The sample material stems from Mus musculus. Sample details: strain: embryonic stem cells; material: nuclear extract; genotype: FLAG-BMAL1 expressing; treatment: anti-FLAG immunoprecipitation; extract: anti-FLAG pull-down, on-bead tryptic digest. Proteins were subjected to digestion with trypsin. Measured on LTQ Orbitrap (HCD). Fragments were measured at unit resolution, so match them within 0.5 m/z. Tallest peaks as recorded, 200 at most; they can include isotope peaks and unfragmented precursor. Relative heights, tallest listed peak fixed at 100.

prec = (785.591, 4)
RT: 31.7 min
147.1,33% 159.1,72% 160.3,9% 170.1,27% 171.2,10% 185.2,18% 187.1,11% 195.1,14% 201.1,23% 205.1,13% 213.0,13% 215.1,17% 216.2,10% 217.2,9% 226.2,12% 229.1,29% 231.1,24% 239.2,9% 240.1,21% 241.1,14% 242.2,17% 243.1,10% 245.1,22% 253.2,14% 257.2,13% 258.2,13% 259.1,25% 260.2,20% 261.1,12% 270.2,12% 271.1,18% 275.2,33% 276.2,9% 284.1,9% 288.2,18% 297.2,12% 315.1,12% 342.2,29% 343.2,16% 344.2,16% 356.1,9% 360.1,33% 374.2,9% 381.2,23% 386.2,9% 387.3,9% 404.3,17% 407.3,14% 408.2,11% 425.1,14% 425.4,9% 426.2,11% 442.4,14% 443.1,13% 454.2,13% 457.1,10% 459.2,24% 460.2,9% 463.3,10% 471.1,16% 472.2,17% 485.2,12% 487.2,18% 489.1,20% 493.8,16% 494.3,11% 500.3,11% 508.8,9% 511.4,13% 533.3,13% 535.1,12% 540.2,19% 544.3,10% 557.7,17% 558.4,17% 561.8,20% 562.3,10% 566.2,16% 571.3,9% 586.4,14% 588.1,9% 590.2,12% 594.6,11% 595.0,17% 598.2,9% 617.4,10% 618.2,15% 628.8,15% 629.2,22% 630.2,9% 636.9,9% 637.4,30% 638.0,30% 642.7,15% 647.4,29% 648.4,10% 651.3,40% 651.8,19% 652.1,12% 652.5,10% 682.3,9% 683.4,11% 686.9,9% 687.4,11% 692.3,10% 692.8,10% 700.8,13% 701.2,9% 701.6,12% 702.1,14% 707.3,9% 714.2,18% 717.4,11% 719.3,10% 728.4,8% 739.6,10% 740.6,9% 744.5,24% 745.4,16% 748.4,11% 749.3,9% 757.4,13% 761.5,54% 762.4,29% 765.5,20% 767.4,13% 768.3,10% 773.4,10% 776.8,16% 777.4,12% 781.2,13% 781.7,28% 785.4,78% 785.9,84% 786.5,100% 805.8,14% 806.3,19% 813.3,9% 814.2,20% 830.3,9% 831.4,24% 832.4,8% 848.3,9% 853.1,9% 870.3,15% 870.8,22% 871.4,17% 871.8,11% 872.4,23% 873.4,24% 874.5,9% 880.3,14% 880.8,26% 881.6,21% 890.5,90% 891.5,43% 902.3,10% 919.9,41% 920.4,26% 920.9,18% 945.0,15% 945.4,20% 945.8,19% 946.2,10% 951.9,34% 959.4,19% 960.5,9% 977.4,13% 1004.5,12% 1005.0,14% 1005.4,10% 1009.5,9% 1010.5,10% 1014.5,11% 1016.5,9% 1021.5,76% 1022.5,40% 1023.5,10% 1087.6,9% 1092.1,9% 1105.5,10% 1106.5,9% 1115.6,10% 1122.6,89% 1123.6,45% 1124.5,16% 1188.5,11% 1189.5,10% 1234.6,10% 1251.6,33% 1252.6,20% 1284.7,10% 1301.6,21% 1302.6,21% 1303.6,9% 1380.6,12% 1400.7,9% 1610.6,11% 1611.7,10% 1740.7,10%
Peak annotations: 147.1 y1, 275.2 y2, 404.3 y3, 533.3 y4, 647.4 y5, 761.5 y6, 890.5 y7, 1021.5 y8, 1122.6 y9, 1251.6 y10, 1380.6 y11, 1610.6 y13, 919.9 y15++, 1005.0 y17++, 951.9 y24+++, 288.2 b2, 540.2 b4, 831.4 b6, 959.4 b7, 1016.5 b8, 508.8 b8++, 1188.5 b10, 1301.6 b11, 1400.7 b12, 765.5 b13++, 945.0 b16++, 1009.5 b17++, 386.2 y3-H2O, 387.3 y3-NH3, 873.4 y7-NH3, 1004.5 y8-NH3, 1105.5 y9-NH3, 1234.6 y10-NH3, 270.2 b2-H2O, 159.1 imm(W), 648.4 y5 isotope, 762.4 y6 isotope, 832.4 b6 isotope, 874.5 y7-NH3 isotope, 891.5 y7 isotope, 960.5 b7 isotope, 1022.5 y8 isotope, 1123.6 y9 isotope, 1189.5 b10 isotope, 1252.6 y10 isotope, 1302.6 b11 isotope, 1611.7 y13 isotope
First choice: WTHDKYQGDGIVEDDEETMENNEEKK
Confidence in the match: 99%
Modified residues: none
Molecular formula: C131H195N35O53S
Intensity explained: 33%
Taxon: Mus musculus
Neutral mass: 3138.335 Da
Order not shown by the fragments: W1-T2, H3-D4, K5-Y6